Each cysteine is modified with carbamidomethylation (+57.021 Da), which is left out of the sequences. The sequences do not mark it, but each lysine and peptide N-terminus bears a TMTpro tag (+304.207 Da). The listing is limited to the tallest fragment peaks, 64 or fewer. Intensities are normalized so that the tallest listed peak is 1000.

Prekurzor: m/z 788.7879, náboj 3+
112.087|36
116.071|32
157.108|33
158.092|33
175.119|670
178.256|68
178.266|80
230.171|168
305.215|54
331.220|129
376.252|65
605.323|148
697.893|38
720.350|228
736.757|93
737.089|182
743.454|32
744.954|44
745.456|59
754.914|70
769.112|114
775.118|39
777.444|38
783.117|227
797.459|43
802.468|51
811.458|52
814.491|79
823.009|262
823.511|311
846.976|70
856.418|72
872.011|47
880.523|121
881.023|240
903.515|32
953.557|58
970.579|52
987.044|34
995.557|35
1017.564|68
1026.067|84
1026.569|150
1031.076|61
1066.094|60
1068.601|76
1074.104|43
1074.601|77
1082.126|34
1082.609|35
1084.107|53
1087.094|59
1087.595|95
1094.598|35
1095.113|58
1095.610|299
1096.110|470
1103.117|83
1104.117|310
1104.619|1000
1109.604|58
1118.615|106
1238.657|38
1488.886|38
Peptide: ANDDLKENIAIVERR (confidence 99%)
Elemental formula: C89[13C]14H176N26[15N]4O32
Precursor mass error: +0.0 ppm
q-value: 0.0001
Stretches of unproven order: N2-D3, L5-E7, V12-E13
Peak annotations: 112.087: R-NH3 immonium | 157.108: y1-H2O | 158.092: y1-NH3 | 175.119: y1 | 305.215: intact tag | 331.220: y2 | 376.252: b1 | 605.323: b3 | 697.893: b7++ | 720.350: b4 | 743.454: y6 | 754.914: b8++ | 783.117: parent-NH3+++ | 811.458: b9++ | 814.491: y11-NH3++ | 823.009: y11++ | 823.511: y11++ isotope | 846.976: b10++ | 872.011: y12-NH3++ | 880.523: y12++ | 881.023: y12++ isotope | 903.515: b11++ | 953.557: y8-NH3 | 970.579: y8 | 1017.564: b13++

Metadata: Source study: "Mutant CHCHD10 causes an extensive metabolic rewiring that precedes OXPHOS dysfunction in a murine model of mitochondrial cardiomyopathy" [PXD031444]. Taxon: Mus musculus. Sample details: material: heart. Enzyme: trypsin. Tandem mass spectra were obtained on Orbitrap Fusion Lumos by means of HCD fragmentation.